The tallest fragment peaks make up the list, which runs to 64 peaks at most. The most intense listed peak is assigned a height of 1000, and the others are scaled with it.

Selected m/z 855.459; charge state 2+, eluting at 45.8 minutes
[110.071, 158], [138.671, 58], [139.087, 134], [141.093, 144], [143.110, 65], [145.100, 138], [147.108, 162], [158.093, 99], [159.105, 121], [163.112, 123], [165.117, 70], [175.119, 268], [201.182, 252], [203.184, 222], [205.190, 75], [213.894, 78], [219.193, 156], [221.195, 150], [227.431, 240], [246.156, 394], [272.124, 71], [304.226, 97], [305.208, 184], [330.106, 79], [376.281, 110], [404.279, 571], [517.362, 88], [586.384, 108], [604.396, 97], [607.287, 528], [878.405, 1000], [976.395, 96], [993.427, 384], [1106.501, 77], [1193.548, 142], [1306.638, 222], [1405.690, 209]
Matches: {"[iTRAQ8plex]-VLSIN[Deamidated]GVDMTEAR": "98%"}
Modifications: an iTRAQ 8-plex tag on the N-terminus and deamidation on N5
Formula: C65[13C]7H124N19[15N]O25S
Theoretical neutral mass: 1708.8972 Da
Taxon: Capra hircus
Measured neutral mass: 1708.903 Da
Order not fixed by the main ion series: G6-D8, M9-E11
What each peak is:
- 158.093: y_1-NH3
- 175.119: y_1
- 246.156: y_2
- 272.124: internal N[Deamidated]GV
- 376.281: a_1
- 404.279: b_1
- 517.362: b_2
- 586.384: b_3-H2O
- 604.396: b_3
- 607.287: y_5
- 878.405: y_8
- 976.395: y_9-NH3
- 993.427: y_9
- 1106.501: y_10
- 1193.548: y_11
- 1306.638: y_12

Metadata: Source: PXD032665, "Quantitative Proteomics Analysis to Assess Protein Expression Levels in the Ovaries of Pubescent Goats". Taxonomy: Capra hircus. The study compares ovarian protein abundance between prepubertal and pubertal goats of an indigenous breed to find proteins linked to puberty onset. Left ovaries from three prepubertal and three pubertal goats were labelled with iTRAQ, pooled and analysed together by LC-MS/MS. The sample: strain: Anhui white goat; material: ovary; itraq mix: prepubertal and pubertal ovaries. Enzymatic digestion was performed using trypsin. Instrument used: Q Exactive HF.